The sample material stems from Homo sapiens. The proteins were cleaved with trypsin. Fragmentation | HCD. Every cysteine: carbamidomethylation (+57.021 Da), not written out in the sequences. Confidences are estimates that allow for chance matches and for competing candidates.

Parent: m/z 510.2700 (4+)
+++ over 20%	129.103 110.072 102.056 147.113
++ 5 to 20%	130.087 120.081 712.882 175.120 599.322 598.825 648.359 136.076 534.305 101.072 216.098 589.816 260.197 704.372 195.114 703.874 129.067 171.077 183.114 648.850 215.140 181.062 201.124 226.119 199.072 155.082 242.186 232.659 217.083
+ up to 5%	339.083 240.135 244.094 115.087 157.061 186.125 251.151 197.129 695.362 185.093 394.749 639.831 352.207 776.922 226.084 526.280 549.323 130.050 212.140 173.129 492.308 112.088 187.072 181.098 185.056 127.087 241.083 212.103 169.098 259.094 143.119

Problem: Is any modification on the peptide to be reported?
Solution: None to report.

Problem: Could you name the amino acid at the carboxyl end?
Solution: Lysine, K.

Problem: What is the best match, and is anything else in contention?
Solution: NEELKEVEEERKQHLK
Est. probability: 99%

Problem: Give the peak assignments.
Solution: 101.07 imm. Q | 102.06 imm. E | 110.07 imm. H | 112.09 imm. R-NH3 | 129.10 y1-H2O | 130.09 y1-NH3 | 147.11 y1 | 216.10 a2 | 226.08 b2-H2O | 242.19 y2-H2O | 244.09 b2 | 260.20 y2 | 534.31 y8++ | 589.82 y9-H2O++ | 598.83 y9++ | 599.32 y9++ isotope | 648.36 y10++ | 703.87 y11-H2O++ | 704.37 y11-NH3++ | 712.88 y11++ | 776.92 y12++

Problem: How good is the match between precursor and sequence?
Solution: Since the calculated m/z is 510.2695, the error works out to +0.9 ppm.